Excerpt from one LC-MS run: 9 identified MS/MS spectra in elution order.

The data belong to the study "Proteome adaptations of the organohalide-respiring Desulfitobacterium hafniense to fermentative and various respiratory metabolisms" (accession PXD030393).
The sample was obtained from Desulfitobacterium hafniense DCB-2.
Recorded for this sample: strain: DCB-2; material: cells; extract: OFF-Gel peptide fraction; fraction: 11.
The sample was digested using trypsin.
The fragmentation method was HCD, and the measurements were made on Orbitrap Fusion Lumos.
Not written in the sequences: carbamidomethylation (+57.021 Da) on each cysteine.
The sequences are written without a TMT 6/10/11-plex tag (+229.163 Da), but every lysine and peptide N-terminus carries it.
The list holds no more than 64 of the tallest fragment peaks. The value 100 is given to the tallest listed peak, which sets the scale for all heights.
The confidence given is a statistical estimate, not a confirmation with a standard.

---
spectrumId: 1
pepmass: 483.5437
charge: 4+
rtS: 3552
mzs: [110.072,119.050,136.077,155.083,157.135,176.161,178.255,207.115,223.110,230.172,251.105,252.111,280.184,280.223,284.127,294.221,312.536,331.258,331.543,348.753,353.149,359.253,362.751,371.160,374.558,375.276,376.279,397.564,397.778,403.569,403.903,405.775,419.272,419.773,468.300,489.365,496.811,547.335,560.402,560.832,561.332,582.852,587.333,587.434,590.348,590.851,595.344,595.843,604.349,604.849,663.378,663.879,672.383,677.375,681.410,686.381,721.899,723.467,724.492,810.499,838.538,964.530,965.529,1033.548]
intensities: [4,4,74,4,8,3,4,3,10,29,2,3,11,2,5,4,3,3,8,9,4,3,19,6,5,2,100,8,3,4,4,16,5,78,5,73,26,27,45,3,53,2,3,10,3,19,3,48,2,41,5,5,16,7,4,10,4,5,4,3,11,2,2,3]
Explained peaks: 376.279 (y1); 489.365 (y2); 560.402 (y3); 723.467 (y4); 810.499 (y5); 587.434 (b1); 294.221 (b1++); 724.492 (b2); 362.751 (b2++); 838.538 (b3); 419.773 (b3++); 280.184 (b3+++); 468.300 (b4++); 312.536 (b4+++); 496.811 (b5++); 331.543 (b5+++); 561.332 (b6++); 374.558 (b6+++); 604.849 (b7++); 403.569 (b7+++); 686.381 (b8++); 721.899 (b9++); 359.253 (y1-NH3); 595.843 (b7-H2O++); 677.375 (b8-H2O++); 155.083 (int. PG); 223.110 (int. SY-CO); 251.105 (int. SY); 252.111 (int. HN); 284.127 (int. PGE); 371.160 (int. PGES); 110.072 (immonium H); 136.077 (immonium Y); 230.172 (cleaved tag); 403.903 (b7+++ 13C)
Proposed peptide: KHNPGESYALK
Est. probability: 0.99
Modified residues: only the fixed ones
Theoretical neutral mass: 1930.1245 Da
Cleavages seen: 10 of 10
Source protein: Diguanylate cyclase/phosphodiesterase with PAS/PAC sensor(S) (Dhaf_4544, B8FWP7)

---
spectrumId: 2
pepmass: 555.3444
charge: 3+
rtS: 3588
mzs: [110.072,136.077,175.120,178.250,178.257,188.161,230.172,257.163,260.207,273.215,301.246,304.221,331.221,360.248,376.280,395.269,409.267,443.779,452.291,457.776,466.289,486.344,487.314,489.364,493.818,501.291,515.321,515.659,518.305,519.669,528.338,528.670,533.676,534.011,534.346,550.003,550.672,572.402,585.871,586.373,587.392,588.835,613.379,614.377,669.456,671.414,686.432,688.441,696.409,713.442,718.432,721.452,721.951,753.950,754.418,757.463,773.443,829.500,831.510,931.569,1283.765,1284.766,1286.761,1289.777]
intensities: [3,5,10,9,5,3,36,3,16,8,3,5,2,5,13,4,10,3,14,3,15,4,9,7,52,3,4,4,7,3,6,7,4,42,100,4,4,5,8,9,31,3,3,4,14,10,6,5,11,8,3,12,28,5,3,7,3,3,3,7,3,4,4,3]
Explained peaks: 376.280 (y1); 489.364 (y2); 331.221 (b1); 409.267 (b3++); 931.569 (b4); 466.289 (b4++); 572.402 (y3-CH4SO); 669.456 (y4-CH4SO); 457.776 (b4-NH3++); 534.011 (precursor-CH4SO+++); 230.172 (cleaved tag)
Proposed peptide: TKENPM[Oxidation]IK
Est. probability: 0.90
Modified residues: oxidation on M6
Theoretical neutral mass: 1662.9947 Da
Cleavages seen: 5 of 7
Source protein: DNA-directed DNA polymerase (Dhaf_0050, B8FY14)

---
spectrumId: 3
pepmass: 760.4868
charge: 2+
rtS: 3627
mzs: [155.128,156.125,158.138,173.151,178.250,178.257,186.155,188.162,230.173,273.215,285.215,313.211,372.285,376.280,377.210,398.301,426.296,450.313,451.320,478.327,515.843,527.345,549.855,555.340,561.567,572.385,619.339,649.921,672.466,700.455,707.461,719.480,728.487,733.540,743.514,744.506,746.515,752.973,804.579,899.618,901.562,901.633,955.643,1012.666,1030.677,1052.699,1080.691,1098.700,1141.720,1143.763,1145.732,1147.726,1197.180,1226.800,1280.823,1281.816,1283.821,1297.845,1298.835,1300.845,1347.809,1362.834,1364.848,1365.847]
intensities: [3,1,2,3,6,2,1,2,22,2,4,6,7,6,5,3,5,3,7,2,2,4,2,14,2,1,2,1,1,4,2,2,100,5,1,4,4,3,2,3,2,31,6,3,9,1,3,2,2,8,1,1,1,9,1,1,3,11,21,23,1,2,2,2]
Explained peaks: 376.280 (y1); 733.540 (y2); 804.579 (y3); 901.633 (y4); 451.320 (y4++); 1030.677 (y5); 515.843 (y5++); 1143.763 (y6); 572.385 (y6++); 377.210 (b1); 619.339 (b3); 1012.666 (y5-H2O); 426.296 (b2-CH4SO); 555.340 (b3-CH4SO); 1080.691 (b6-CH4SO); 728.487 (precursor-CH4SO++); 230.173 (cleaved tag)
Proposed peptide: M[Oxidation]IEPAKK
Est. probability: 0.99
Modified residues: oxidation on M1
Theoretical neutral mass: 1518.9412 Da
Cleavages seen: 6 of 6
Source protein: Alpha-ribazole transporter (Dhaf_3889, B8FSB7)

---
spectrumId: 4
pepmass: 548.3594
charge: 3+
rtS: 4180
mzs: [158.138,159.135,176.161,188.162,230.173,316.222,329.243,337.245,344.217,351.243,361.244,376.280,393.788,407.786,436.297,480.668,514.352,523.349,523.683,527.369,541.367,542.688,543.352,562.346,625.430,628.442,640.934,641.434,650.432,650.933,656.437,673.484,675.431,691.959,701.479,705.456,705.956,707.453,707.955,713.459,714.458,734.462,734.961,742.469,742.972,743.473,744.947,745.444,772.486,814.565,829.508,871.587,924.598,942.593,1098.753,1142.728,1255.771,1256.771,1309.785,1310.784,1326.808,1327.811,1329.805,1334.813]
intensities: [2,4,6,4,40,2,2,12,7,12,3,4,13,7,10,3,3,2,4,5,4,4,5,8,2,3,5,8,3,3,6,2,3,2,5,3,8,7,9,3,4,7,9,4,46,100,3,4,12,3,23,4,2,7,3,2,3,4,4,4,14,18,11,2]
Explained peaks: 562.346 (y3); 675.431 (y4); 772.486 (y5); 829.508 (y6); 942.593 (y7); 650.432 (y8++); 344.217 (b1); 701.479 (b2); 351.243 (b2++); 814.565 (b3); 407.786 (b3++); 871.587 (b4); 436.297 (b4++); 541.367 (b6++); 316.222 (a1); 673.484 (a2); 542.688 (precursor-NH3+++); 625.430 (int. KIGP); 230.173 (cleaved tag); 650.933 (y8++ 13C)
Proposed peptide: NKIGPLKEG
Est. probability: 0.99
Modified residues: only the fixed ones
Theoretical neutral mass: 1642.0386 Da
Cleavages seen: 6 of 8
Source protein: Dihydropteroate synthase DHPS (Dhaf_0722, B8FW00)

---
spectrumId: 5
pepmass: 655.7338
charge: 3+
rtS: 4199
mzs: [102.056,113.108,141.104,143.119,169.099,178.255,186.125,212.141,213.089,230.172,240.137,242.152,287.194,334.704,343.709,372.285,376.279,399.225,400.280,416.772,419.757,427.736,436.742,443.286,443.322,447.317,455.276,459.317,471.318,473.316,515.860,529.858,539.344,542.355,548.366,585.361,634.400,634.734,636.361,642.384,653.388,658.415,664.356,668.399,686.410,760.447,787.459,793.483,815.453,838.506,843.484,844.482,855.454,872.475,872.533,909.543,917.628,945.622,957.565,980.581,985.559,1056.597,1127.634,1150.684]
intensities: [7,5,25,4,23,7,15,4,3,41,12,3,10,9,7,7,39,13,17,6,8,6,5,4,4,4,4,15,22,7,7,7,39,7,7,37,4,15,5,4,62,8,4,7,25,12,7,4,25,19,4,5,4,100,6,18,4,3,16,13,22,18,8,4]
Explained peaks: 376.279 (y1); 447.317 (y2); 548.366 (y3); 760.447 (y5); 416.772 (b4++); 945.622 (b5); 473.316 (b5++); 529.858 (b6++); 843.484 (y6-CH4SO); 917.628 (a5); 634.400 (precursor-CH4SO+++); 230.172 (cleaved tag)
Proposed peptide: TKSGIIM[Oxidation]PDTAK
Est. probability: 0.90
Modified residues: oxidation on M7
Theoretical neutral mass: 1964.1585 Da
Cleavages seen: 7 of 11
Source protein: Co-chaperonin GroES (groES, B8FNT6)

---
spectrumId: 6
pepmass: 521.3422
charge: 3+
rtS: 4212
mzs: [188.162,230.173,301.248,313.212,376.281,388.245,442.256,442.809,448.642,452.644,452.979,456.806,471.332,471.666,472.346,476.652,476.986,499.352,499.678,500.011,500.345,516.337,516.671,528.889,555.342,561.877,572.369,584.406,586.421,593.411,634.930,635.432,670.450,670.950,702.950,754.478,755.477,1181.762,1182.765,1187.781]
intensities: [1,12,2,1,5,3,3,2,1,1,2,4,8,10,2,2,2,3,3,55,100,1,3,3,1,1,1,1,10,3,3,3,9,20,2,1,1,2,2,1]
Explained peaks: 376.281 (y1); 586.421 (y3); 472.346 (y4++); 528.889 (y5++); 593.411 (y6++); 584.406 (y6-H2O++); 442.256 (b2-CH4SO); 555.342 (b3-CH4SO); 500.011 (precursor-CH4SO+++); 230.173 (cleaved tag)
Proposed peptide: M[Oxidation]ELKPIK
Est. probability: 0.90
Modified residues: oxidation on M1
Theoretical neutral mass: 1560.9882 Da
Cleavages seen: 5 of 6
Source protein: GntR domain protein (Dhaf_3404, B8FPJ0)

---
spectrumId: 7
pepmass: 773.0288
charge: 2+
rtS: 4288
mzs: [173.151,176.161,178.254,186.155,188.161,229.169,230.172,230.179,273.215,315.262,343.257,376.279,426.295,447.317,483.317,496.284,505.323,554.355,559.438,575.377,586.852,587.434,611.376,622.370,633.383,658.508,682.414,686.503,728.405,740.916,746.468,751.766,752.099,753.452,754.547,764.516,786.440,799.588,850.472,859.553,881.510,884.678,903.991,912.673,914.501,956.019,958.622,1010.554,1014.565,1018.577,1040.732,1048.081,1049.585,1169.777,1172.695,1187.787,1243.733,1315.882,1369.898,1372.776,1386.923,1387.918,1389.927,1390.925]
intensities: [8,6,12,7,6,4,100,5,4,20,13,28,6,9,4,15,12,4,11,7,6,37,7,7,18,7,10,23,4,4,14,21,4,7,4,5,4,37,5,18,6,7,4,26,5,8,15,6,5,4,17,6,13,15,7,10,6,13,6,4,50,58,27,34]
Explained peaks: 376.279 (y1); 505.323 (y2); 633.383 (y3); 746.468 (y4); 859.553 (y5); 958.622 (y6); 587.434 (b1); 686.503 (b2); 799.588 (b3); 912.673 (b4); 1040.732 (b5); 1169.777 (b6); 559.438 (a1); 658.508 (a2); 884.678 (a4); 764.516 (precursor-NH3++); 230.172 (cleaved tag)
Proposed peptide: KVLIQEK
Est. probability: 0.98
Modified residues: only the fixed ones
Theoretical neutral mass: 1544.0270 Da
Cleavages seen: 6 of 6
Source protein: Chaperone protein HtpG (htpG, Q24VT7)

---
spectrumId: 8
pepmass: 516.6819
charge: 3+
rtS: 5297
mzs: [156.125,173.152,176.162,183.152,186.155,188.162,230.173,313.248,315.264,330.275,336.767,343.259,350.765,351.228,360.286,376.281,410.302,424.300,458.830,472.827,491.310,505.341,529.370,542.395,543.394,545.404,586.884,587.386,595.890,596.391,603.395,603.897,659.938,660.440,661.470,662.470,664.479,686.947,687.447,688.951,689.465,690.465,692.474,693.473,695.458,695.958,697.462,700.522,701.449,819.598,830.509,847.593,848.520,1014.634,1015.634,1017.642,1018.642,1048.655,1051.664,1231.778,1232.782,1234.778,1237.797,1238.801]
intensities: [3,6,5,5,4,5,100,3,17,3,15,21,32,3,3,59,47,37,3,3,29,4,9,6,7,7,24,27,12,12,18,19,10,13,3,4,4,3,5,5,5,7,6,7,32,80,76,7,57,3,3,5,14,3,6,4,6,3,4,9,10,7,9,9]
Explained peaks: 376.281 (y1); 491.310 (y2); 701.449 (y4); 351.228 (y4++); 848.520 (y5); 603.395 (y6++); 343.259 (b1); 700.522 (b2); 350.765 (b2++); 847.593 (b3); 424.300 (b3++); 472.827 (b4++); 529.370 (b5++); 586.884 (b6++); 830.509 (y5-H2O); 315.264 (a1); 819.598 (a3); 230.173 (cleaved tag); 587.386 (b6++ 13C); 603.897 (y6++ 13C)
Proposed peptide: IKFPIDK
Est. probability: 0.99
Modified residues: only the fixed ones
Theoretical neutral mass: 1547.0055 Da
Cleavages seen: 6 of 6
Source protein: 4Fe-4S ferredoxin (Dhaf_0249, B8G0P8)

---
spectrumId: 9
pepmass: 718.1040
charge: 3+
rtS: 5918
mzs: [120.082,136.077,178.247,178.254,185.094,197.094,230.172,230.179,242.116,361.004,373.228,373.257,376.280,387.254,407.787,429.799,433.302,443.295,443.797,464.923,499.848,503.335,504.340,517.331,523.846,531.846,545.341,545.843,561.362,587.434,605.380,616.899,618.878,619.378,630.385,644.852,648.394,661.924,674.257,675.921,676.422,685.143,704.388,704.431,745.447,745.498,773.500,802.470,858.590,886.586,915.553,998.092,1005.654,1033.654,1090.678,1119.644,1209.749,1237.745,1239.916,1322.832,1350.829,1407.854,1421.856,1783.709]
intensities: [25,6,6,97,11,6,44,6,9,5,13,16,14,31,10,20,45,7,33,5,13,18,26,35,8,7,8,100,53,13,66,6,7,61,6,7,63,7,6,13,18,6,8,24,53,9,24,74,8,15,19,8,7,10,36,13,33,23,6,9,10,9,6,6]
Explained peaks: 376.280 (y1); 433.302 (y2); 504.340 (y3); 561.362 (y4); 648.394 (y5); 745.447 (y6); 373.228 (y6++); 802.470 (y7); 915.553 (y8); 1119.644 (y10); 587.434 (b1); 773.500 (b3); 387.254 (b3++); 886.586 (b4); 443.797 (b4++); 1033.654 (b5); 517.331 (b5++); 1090.678 (b6); 545.843 (b6++); 1237.745 (b7); 619.378 (b7++); 1350.829 (b8); 675.921 (b8++); 1407.854 (b9); 704.431 (b9++); 630.385 (y5-H2O); 858.590 (a4); 1005.654 (a5); 1209.749 (a7); 1322.832 (a8); 185.094 (int. PS); 242.116 (int. GPS); 120.082 (immonium F); 230.172 (cleaved tag); 676.422 (b8++ 13C)
Proposed peptide: KGEIFGFLGPSGAGK
Est. probability: 0.99
Modified residues: only the fixed ones
Theoretical neutral mass: 2151.2661 Da
Cleavages seen: 13 of 14
Source protein: ABC transporter related (Dhaf_2001, B8FRC3)